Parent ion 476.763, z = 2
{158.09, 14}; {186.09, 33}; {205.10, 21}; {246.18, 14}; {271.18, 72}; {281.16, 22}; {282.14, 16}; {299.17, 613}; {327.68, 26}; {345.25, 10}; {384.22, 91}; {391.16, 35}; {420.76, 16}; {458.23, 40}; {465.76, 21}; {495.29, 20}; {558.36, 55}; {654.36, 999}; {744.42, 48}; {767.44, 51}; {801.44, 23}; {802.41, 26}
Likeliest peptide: NALPVPEGR - strong
Modifications: none
Share of listed intensity explained: 88%
Precursor neutral mass: 951.511 Da
Residues the ladder does not order: N1-A2, P4-V5, P6-R9
Explained peaks:
y6 654.36
b3 299.17
y7++ 384.22
a3 271.18
y7 767.44
y4 458.23
b2 186.09
y6++ 327.68
b3-H2O 281.16
b5 495.29
b3-NH3 282.14
a2 158.09

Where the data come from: Peptides were produced with trypsin as the protease. Note that the data were acquired on LTQ Orbitrap Velos with CID fragmentation.